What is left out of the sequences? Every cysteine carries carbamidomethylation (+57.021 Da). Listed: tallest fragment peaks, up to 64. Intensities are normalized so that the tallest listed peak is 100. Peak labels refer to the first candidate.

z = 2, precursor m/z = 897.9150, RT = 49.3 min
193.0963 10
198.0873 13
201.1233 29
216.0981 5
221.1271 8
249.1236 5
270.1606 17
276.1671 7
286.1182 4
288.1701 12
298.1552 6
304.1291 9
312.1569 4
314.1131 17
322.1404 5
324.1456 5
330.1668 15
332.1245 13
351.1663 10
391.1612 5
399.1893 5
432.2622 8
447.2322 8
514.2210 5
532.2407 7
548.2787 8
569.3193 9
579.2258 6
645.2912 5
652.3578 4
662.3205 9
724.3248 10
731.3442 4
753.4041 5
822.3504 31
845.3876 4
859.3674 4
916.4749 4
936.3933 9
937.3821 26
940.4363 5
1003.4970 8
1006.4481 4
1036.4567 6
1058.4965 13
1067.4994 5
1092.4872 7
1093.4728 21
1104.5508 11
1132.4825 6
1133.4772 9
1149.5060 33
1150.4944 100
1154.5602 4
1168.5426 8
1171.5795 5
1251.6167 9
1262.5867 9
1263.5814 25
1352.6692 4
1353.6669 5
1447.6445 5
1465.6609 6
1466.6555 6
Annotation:
  198.0873 b3-18
  216.0981 b3
  432.2622 y3
  569.3193 y4
  652.3578 y5-64
  753.4041 y6-64
  1003.4970 y8-64
  1067.4994 y8
  1104.5508 y9-64
  1168.5426 y9
  1251.6167 y10-64
  1352.6692 y11-64
  1353.6669 y11-64 isotope
Rank 1: ASGYTFTSYTM(+15.99)HWVK, 90%
Formula: C83H115N19O24S
Theoretical neutral mass: 1793.8083 Da
Precursor error: +4.0 ppm
Intensity explained: 14%
Cleavages seen: 5 of 14
Measured neutral mass: 1793.815 Da
Order not shown by the fragments: A1-G3, Y4-F6, S8-M11, W13-K15

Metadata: The digestion used trypsin. Measured on Q Exactive (HCD).